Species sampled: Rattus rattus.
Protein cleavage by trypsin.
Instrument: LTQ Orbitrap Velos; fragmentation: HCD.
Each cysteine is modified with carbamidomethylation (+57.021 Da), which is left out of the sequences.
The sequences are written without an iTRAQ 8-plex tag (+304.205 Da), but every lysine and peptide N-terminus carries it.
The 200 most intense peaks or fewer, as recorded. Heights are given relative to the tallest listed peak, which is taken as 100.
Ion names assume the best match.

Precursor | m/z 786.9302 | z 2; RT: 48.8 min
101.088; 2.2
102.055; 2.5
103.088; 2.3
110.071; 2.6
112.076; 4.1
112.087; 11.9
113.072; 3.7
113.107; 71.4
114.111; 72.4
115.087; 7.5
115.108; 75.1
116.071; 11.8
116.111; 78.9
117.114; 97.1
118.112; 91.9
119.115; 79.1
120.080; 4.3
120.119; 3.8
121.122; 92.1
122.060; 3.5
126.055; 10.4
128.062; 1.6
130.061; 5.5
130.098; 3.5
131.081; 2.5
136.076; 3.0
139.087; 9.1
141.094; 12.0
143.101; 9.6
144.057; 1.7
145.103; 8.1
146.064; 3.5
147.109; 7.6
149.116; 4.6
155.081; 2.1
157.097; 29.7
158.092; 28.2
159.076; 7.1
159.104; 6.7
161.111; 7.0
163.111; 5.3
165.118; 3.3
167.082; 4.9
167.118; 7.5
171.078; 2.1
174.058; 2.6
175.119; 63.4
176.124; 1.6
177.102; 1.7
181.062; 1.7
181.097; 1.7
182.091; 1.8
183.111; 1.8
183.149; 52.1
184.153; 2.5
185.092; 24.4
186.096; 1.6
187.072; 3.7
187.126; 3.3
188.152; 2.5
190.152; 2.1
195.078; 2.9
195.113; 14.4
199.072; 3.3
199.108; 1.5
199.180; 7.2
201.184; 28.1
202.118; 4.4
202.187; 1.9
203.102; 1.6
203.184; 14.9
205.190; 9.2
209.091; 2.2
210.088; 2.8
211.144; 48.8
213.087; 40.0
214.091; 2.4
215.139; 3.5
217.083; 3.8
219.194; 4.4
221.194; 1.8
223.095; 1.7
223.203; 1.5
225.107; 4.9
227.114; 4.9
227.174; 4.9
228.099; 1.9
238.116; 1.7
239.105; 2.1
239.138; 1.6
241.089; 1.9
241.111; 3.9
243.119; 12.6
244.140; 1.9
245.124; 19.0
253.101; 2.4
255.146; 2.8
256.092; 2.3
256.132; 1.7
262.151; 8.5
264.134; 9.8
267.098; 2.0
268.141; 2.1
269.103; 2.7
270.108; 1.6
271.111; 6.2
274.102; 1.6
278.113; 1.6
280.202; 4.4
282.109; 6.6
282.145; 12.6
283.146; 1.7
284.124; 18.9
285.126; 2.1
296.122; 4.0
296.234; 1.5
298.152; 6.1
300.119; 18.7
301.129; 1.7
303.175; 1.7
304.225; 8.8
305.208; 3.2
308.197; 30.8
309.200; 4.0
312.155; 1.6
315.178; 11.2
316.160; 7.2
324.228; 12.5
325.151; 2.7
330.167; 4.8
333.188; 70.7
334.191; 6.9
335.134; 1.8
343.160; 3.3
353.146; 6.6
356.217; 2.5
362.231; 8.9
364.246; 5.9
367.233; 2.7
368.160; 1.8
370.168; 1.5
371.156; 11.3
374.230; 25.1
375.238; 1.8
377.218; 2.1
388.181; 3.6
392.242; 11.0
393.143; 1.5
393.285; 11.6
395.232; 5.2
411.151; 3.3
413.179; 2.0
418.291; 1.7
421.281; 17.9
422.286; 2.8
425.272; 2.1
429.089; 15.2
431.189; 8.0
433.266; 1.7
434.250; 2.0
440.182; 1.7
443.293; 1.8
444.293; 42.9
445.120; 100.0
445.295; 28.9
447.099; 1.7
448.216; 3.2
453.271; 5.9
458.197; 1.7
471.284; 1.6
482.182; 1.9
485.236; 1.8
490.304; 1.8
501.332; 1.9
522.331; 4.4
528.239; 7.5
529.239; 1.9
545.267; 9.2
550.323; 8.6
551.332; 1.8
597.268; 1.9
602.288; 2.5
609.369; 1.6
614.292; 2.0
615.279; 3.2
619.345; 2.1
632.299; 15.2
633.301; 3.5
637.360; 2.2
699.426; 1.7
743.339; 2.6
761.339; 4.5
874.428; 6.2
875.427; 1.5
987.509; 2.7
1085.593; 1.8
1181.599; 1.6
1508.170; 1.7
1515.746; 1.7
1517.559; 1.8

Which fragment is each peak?
175.119: y1; 262.151: y2; 333.188: y3; 448.216: y4; 545.267: y5; 632.299: y6; 761.339: y7; 874.428: y8; 987.509: y9; 392.242: b1; 158.092: y1-NH3; 244.140: y2-H2O; 245.124: y2-NH3; 315.178: y3-H2O; 316.160: y3-NH3; 431.189: y4-NH3; 528.239: y5-NH3; 614.292: y6-H2O; 615.279: y6-NH3; 471.284: b2-H2O; 364.246: a1; 256.092: int(DAS-H2O); 274.102: int(DAS); 282.109: int(SPD-H2O); 284.124: int(PDA); 300.119: int(SPD); 308.197: int(PPL); 312.155: int(LES-H2O); 324.228: int(PLL); 330.167: int(LES); 356.217: int(LLE); 371.156: int(SPDA); 421.281: int(PPLL); 453.271: int(PLLE); 550.323: int(PPLLE); 637.360: int(PPLLES); 102.055: immonium E; 112.087: immonium R-NH3; 305.208: intact tag; 113.107: reporter ion; 114.111: reporter ion; 115.108: reporter ion; 116.111: reporter ion; 117.114: reporter ion; 118.112: reporter ion; 119.115: reporter ion; 120.119: reporter ion; 121.122: reporter ion; 176.124: y1+i; 285.126: int(PDA)+i; 309.200: int(PPL)+i; 334.191: y3+i; 422.286: int(PPLL)+i; 529.239: y5-NH3+i; 551.332: int(PPLLE)+i; 633.301: y6+i; 875.427: y8+i

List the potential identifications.
SPPLLESPDASR
P(correct): 99%

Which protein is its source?
Sorting nexin-17 (Snx17, Q6AYS6, Rattus norvegicus), residues 415 to 426.